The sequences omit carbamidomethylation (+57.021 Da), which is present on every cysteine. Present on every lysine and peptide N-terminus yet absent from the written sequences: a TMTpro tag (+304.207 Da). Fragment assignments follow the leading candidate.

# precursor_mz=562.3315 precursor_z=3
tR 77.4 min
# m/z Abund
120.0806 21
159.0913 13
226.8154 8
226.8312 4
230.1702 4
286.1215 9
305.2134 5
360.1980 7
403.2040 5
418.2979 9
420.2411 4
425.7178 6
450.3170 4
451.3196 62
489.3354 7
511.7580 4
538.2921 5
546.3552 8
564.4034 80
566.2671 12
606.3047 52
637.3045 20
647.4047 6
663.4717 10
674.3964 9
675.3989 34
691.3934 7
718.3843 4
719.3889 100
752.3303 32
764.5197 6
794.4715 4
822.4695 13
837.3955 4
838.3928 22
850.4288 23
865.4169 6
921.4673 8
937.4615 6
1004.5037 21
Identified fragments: 451.3196 (y1); 564.4034 (y2); 663.4717 (y3); 764.5197 (y4); 420.2411 (b1); 606.3047 (b3); 719.3889 (b4); 850.4288 (b5); 921.4673 (b6); 1004.5037 (b7-H2O); 691.3934 (a4); 305.2134 (whole tag)
Putative IDs:
1. DGELMATVLK [secure, 99%]
Error: +0.0 ppm; Matched intensity: 57%; Precursor neutral mass: 1683.973 Da; Residues the ladder does not order: G2-E3
Likely interfering peptide: LAGEFLDAYNNR (3+), giving 403.2040 (y3); 489.3354 (b2); 546.3552 (b3); 566.2671 (y4); 637.3045 (y5); 675.3989 (b4); 752.3303 (y6); 822.4695 (b5); 865.4169 (y7)

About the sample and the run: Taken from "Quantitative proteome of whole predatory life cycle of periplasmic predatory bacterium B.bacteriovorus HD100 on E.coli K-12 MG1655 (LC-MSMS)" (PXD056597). The sample was prepared from Bdellovibrio bacteriovorus HD100. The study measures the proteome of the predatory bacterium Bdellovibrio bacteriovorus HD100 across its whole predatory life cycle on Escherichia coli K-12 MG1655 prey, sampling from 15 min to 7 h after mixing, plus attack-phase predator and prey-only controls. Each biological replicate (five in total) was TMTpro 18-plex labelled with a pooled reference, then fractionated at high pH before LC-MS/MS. Sample details: strain: HD100 and K-12 MG1655; material: cell pellet; genotype: wild type; medium: Ca/HEPES buffer. The protease used was trypsin. Spectrometer: Orbitrap Fusion Lumos.